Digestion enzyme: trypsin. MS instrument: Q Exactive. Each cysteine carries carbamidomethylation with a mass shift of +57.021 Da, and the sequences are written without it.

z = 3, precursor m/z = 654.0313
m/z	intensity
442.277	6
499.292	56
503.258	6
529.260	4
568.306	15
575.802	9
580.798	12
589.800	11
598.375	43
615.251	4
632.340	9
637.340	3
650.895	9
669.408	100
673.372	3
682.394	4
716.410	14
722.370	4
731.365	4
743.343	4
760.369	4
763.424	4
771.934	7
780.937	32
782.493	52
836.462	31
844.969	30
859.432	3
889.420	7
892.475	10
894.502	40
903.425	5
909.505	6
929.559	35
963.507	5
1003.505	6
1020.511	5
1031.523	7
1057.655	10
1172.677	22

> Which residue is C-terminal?
Arginine (R)

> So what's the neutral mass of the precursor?
The value is 1959.072 Da, the product of (m/z − 1.00728) and 3.

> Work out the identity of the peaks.
  442.28 y4
  499.29 y5 +G
  598.38 y6 +V
  669.41 y7 +A
  782.49 y8 +I
  929.56 y9 +F
  1057.66 y10 +K
  1172.68 y11 +D
  650.90 y12++ +K
  716.41 y13++ +M
  780.94 y14++ +E
  894.50 y16++ +VQ
  529.26 b5
  903.43 b8 +MKD
  1031.52 b9 +K
  589.80 b10++ +F
  844.97 b16++
  771.93 y14-H2O++
  836.46 y15-NH3++
  580.80 b10-H2O++
  637.34 b11-H2O++

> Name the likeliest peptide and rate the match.
ATVQEMKDKFIAVGLGPR
Match confidence: 99%
Not ruled out: none found

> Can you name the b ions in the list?
b5, b8, b9, b10 and b16.

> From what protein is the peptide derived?
Thylakoid lumenal 29 kDa protein, chloroplastic (TL29, P82281), residues 250 to 267 (not unique: other genes encoding it, 2).